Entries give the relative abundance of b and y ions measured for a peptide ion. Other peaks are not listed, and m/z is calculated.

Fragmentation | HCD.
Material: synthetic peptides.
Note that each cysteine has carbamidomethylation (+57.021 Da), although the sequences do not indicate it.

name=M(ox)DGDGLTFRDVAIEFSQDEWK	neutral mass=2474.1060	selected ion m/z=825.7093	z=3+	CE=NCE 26
m/z (Th)	abundance	ion
147.113	38	y1
263.070	46	b2
333.192	27	y2
435.118	24	b4
562.737	31	b10^2
612.272	20	b11^2
647.790	50	b12^2
792.352	46	y6
885.428	25	y14^2
935.952	88	y15^2
939.421	75	y7
992.494	25	y16^2
1021.005	54	y17^2
1068.463	97	y8
1078.518	45	y18^2
1107.029	100	y19^2
1164.543	22	y20^2
1181.547	45	y9
1252.584	28	y10
1294.573	42	b12

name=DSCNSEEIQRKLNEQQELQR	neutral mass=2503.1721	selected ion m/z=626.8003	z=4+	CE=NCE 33
m/z (Th)	abundance	ion
175.119	47	y1
203.066	47	b2
303.178	22	y2
337.185	3	y5^2
363.097	7	b3
416.262	55	y3
545.304	62	y4
561.648	8	y13^3
579.299	4	y9^2
604.662	16	y14^3
643.347	4	y10^2
647.676	21	y15^3
673.363	70	y5
676.687	94	y16^3
714.701	100	y17^3
721.397	21	y11^2
768.045	77	y18^3
785.426	53	y12^2
797.056	5	y19^3
801.421	34	y6
841.968	38	y13^2
906.490	52	y14^2
930.464	16	y7
971.011	34	y15^2
1014.527	39	y16^2
1044.507	23	y8
1071.549	7	y17^2
1157.591	6	y9

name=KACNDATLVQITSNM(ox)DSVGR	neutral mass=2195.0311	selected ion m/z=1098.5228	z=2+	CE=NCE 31
m/z (Th)	abundance	ion
175.119	27	y1
200.139	7	b2
232.140	33	y2
331.209	14	y3
360.170	20	b3
418.241	100	y4
474.213	14	b4
533.268	9	y5
589.240	70	b5
660.277	34	b6
761.325	34	b7
794.346	12	y7
874.409	60	b8
881.378	31	y8
973.477	64	b9
982.426	76	y9
1095.510	58	y10
1101.536	27	b10
1214.620	24	b11
1223.568	88	y11
1315.667	13	b12
1322.637	61	y12
1435.721	32	y13
1536.769	20	y14
1607.806	24	y15

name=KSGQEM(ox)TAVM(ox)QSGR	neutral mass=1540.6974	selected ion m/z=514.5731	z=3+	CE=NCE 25
m/z (Th)	abundance	ion
297.637	31	y5^2
319.172	23	y3
339.150	8	b6^2
347.171	34	y6^2
389.674	19	b7^2
425.192	6	b8^2
447.231	45	y4
530.257	24	b5
594.266	100	y5
677.292	5	b6
693.335	83	y6
764.372	8	y7
778.340	19	b7
849.377	43	b8
865.420	7	y8
948.445	16	b9

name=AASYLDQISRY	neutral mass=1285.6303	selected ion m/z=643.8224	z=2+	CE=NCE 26
m/z (Th)	abundance	ion
143.081	38	b2
182.081	8	y1
230.114	36	b3
333.682	1	y5^2
338.182	23	y2
391.196	1	y6^2
393.177	19	b4
425.214	68	y3
447.738	10	y7^2
506.261	16	b5
529.269	15	y8^2
538.298	36	y4
553.285	7	b10^2
572.785	20	y9^2
608.304	4	y10^2
621.288	6	b6
666.357	32	y5
749.346	5	b7
781.384	100	y6
862.430	5	b8
894.468	68	y7
949.463	1	b9
1057.531	21	y8
1105.564	2	b10
1144.563	29	y9
1215.600	2	y10

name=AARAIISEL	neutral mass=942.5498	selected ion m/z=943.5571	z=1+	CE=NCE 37
m/z (Th)	abundance	ion
143.081	27	b2
299.183	100	b3
370.220	51	b4
483.304	37	b5
812.462	44	b8